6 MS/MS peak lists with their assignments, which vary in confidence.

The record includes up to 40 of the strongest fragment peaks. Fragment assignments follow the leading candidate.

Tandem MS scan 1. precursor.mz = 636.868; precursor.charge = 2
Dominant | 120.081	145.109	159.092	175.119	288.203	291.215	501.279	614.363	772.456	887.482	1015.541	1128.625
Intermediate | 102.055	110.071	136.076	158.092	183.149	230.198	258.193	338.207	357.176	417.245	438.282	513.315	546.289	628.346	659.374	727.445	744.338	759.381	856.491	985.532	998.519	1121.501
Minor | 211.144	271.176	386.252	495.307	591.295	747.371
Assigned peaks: 175.119 is y1+ +R | 288.203 is y2+ +I | 417.245 is y3+ +E | 546.289 is y4+ +E | 659.374 is y5+ +I | 772.456 is y6+ +L | 887.482 is y7+ +D | 1015.541 is y8+ +Q | 258.193 is b1+ +(itraq4)-L | 386.252 is b2+ +Q | 501.279 is b3+ +D | 614.363 is b4+ +L | 727.445 is b5+ +I | 856.491 is b6+ +E | 985.532 is b7+ +E | 158.092 is y1-NH3+ | 271.176 is y2-NH3+ | 998.519 is y8-NH3+ | 230.198 is a1+ | 357.176 is int(QDL) | 102.055 is imm. E | 145.109 is tag ion
Suggested sequence: (itraq4)-LQDLIEEIR
Confidence: near certain, 99%
Chemical formula: C53[13C]3H97N14[15N]O18
From protein: AP-1 complex subunit gamma-like 2 (Ap1g2, O88512)
Order taken from the database: none

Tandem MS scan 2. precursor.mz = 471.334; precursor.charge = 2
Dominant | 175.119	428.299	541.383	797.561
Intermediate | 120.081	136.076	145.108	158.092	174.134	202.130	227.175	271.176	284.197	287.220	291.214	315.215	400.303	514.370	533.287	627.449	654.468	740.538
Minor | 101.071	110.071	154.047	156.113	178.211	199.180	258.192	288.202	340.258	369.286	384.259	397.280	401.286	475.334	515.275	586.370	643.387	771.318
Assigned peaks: 175.119 is y1+ +R | 288.202 is y2+ +L | 401.286 is y3+ +L | 514.370 is y4+ +L | 627.449 is y5+ +L | 740.538 is y6+ +L | 202.130 is b1+ +(itraq4)-G | 315.215 is b2+ +L | 428.299 is b3+ +L | 541.383 is b4+ +L | 654.468 is b5+ +L | 158.092 is y1-NH3+ | 271.176 is y2-NH3+ | 384.259 is y3-NH3+ | 174.134 is a1+ | 287.220 is a2+ | 400.303 is a3+ | 199.180 is int(LL-CO) | 227.175 is int(LL) | 340.258 is int(LLL) | 145.108 is tag ion
Suggested sequence: (itraq4)-GLLLLLR
Confidence: likely, 75%
Not ruled out: (itraq4)-GLLILLR [long shot, 5%]; (itraq4)-GLIILIR [long shot, 5%]; (itraq4)-GLILLIR [long shot, 5%]
Leucine and isoleucine cannot be told apart here.

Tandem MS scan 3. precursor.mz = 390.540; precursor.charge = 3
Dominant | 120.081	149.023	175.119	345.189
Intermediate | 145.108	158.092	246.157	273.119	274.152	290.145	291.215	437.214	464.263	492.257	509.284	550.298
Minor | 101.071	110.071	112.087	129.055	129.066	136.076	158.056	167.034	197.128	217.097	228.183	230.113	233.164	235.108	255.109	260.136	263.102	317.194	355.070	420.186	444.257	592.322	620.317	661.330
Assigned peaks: 175.119 is y1+ +R | 290.145 is y2+ +D | 437.214 is y3+ +F | 550.298 is y4+ +L | 274.152 is b1+ +(itraq4)-E | 345.189 is b2+ +A | 492.257 is b3+ +F | 620.317 is b4+ +Q | 158.092 is y1-NH3+ | 273.119 is y2-NH3+ | 420.186 is y3-NH3+ | 661.330 is y5-NH3+ | 246.157 is a1+ | 317.194 is a2+ | 464.263 is a3+ | 592.322 is a4+ | 235.108 is int(FD-CO) | 263.102 is int(FD) | 101.071 is imm. Q | 112.087 is imm. R-NH3 | 120.081 is imm. F | 145.108 is tag ion
Suggested sequence: (itraq4)-EAFQLFDR
Confidence: near certain, 99%
Chemical formula: C51[13C]3H80N13[15N]O15
From protein: Myosin light polypeptide 6 (Myl6, Q60605)
Order taken from the database: none

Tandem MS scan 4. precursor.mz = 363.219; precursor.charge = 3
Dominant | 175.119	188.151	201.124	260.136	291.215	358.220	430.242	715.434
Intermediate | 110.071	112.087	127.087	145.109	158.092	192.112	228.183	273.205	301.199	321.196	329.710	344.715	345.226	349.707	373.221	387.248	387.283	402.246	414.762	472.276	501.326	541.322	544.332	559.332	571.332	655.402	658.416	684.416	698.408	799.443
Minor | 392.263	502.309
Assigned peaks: 175.119 is y1+ +R | 658.416 is y4+ +PNK(itraq4) | 329.710 is y4++ | 715.434 is y5+ +G | 358.220 is y5++ | 414.762 is y6++ +I | 260.136 is b1+ +(itraq4)-D | 373.221 is b2+ +I | 430.242 is b3+ +G | 158.092 is y1-NH3+ | 544.332 is y3-NH3+ | 321.196 is y4-NH3++ | 698.408 is y5-NH3+ | 349.707 is y5-NH3++ | 345.226 is a2+ | 402.246 is a3+ | 387.248 is int(NK(itraq4)) | 541.322 is int(GPNK(itraq4)) | 112.087 is imm. R-NH3 | 145.109 is tag ion
Suggested sequence: (itraq4)-DIGPNK(itraq4)R
Confidence: near certain, 99%
Chemical formula: C41[13C]6H82N14[15N]2O13
Order taken from the database: P4-K6

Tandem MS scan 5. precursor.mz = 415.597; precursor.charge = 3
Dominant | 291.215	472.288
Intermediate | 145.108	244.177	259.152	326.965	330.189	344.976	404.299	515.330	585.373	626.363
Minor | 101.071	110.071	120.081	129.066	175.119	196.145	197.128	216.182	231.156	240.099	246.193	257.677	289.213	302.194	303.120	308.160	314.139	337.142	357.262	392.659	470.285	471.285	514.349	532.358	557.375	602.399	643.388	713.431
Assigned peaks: 291.215 is y1+ +K(itraq4) | 404.299 is y2+ +I | 532.358 is y3+ +Q | 244.177 is b1+ +(itraq4)-V | 357.262 is b2+ +L | 472.288 is b3+ +D | 585.373 is b4+ +L | 713.431 is b5+ +Q | 514.349 is y3-H2O+ | 515.330 is y3-NH3+ | 643.388 is y4-NH3+ | 216.182 is a1+ | 557.375 is a4+ | 101.071 is imm. Q | 145.108 is tag ion
Suggested sequence: (itraq4)-VLDLQQIK(itraq4)
Confidence: near certain, 99%
Chemical formula: C51[13C]6H101N13[15N]2O15
From protein: 26S proteasome non-ATPase regulatory subunit 13 (Psmd13, Q9WVJ2)
Order taken from the database: none

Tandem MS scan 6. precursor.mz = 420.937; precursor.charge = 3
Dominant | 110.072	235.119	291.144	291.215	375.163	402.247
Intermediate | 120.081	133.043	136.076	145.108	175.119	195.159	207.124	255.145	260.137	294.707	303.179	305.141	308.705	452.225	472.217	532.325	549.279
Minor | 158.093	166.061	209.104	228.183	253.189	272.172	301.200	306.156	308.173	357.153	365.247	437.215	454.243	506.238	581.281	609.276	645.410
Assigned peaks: 175.119 is y1+ +R | 272.172 is y2+ +P | 532.325 is y4+ +FL | 645.410 is y5+ +L | 308.705 is b3++ +(itraq4)-K(itraq4)AQ | 365.247 is b4++ +L | 158.093 is y1-NH3+ | 255.145 is y2-NH3+ | 120.081 is imm. F | 145.108 is tag ion
Suggested sequence: (itraq4)-K(itraq4)AQLFLPR
Confidence: very likely, 90%
Chemical formula: C54[13C]6H101N15[15N]2O12
From protein: Ecto-ADP-ribosyltransferase 3 (Art3, Q8R2G4)
Order taken from the database: K1-Q3, F5-L6

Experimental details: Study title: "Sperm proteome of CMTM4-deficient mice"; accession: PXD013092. The sample was taken from Mus musculus. Sample details: material: sperm; itraq mix: Cmtm4 knockout and wild type. Proteins were subjected to digestion with trypsin. Spectra from Q Exactive.